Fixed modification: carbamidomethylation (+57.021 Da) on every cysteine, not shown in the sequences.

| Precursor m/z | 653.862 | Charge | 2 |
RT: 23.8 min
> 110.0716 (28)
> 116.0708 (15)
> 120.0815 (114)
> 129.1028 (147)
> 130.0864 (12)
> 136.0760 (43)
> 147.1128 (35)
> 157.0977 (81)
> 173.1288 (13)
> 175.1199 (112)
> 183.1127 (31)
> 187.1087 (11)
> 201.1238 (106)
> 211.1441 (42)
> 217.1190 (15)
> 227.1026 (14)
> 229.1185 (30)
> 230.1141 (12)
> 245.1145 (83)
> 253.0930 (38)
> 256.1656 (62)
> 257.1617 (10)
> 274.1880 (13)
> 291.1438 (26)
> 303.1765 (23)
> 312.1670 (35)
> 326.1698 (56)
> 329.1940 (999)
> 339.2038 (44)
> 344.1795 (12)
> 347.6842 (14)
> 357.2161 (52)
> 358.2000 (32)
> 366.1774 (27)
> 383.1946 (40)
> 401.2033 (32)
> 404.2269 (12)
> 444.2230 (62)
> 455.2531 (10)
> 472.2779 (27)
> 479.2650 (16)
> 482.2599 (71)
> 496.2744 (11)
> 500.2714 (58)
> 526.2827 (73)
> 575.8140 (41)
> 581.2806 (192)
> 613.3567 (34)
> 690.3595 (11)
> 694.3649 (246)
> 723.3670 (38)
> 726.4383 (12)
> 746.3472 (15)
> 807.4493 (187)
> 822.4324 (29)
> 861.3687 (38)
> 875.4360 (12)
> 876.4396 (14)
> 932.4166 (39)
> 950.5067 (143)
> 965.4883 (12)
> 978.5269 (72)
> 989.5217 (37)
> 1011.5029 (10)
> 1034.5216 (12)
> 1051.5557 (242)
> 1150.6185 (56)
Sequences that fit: {"GVLTEIIHDPGR": "60%", "GLVTEIIHDPGR": "15%"}
Measured neutral mass: 1305.709 Da
Peak annotations, assuming the first:
110.0716: H immonium
129.1028: a2
157.0977: b2
175.1199: y1
253.0930: internal HD
312.1670: y3-NH3
326.1698: internal LTE-H2O
329.1940: y3
344.1795: internal LTE
347.6842: y6²⁺
366.1774: internal IHD
404.2269: y7²⁺
444.2230: y4
472.2779: a5
479.2650: internal IIHD
482.2599: b5-H2O
500.2714: b5
575.8140: y10²⁺
581.2806: y5
613.3567: b6
694.3649: y6
726.4383: b7
807.4493: y7
978.5269: b9
1150.6185: y10

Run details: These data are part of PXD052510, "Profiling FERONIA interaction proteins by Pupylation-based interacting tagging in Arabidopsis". The sample was sourced from Arabidopsis thaliana. Recorded for this sample: strain: Col-0; extract: anti-FLAG immunoprecipitation of pupylated proteins. The protease here was trypsin. Fragmentation by HCD; spectra measured on Orbitrap Fusion Lumos.